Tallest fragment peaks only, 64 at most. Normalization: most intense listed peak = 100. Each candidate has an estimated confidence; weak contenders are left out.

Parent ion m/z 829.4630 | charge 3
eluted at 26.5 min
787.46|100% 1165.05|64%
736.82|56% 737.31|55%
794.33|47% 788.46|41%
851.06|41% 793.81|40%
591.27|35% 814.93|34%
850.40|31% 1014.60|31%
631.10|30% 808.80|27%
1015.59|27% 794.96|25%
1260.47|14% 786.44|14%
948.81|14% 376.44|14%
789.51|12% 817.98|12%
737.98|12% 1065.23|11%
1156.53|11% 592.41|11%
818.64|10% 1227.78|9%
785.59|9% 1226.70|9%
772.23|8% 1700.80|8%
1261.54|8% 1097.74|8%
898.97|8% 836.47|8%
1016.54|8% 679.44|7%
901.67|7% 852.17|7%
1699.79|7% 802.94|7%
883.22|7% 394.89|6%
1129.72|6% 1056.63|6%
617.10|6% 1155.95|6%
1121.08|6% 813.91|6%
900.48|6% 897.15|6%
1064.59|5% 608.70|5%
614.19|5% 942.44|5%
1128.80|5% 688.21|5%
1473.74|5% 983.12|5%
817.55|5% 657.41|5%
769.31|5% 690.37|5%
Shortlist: {"[+229.1629]-EAARPEITYPDNLPVSQK[+229.1629]": "very high"}
Intensity explained: 50%
Taxon: Escherichia coli
Residues whose order the peaks leave open: A2-R4, P5-E6, I7-T8, S16-Q17
Peaks accounted for: 376.44 (y1+) | 591.27 (y3+) | 592.41 (y3+ isotope) | 614.19 (y9++) | 631.10 (b9++) | 657.41 (b4+) | 679.44 (b10++) | 690.37 (y4+) | 736.82 (b11++) | 787.46 (y5+) | 788.46 (y5+ isotope) | 794.33 (b12++) | 802.94 (y12++) | 850.40 (b13++) | 898.97 (b14++) | 900.48 (y6+) | 948.81 (b15++) | 983.12 (b16-H2O++) | 1014.60 (y7+) | 1064.59 (y17++) | 1097.74 (b8+) | 1129.72 (y8+) | 1226.70 (y9+) | 1260.47 (b9+) | 1261.54 (b9+ isotope) | 1473.74 (y11-NH3+) | 1699.79 (b13+) | 1700.80 (b13+ isotope)

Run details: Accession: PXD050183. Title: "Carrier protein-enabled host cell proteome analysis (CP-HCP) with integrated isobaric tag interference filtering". Biological source: Escherichia coli. The sample: strain: DH5-alpha; material: cell lysate digest; medium: LB broth. Protein cleavage by trypsin. Fragmentation by CID; spectra measured on Orbitrap Fusion. Fragment tolerance: 0.5 m/z.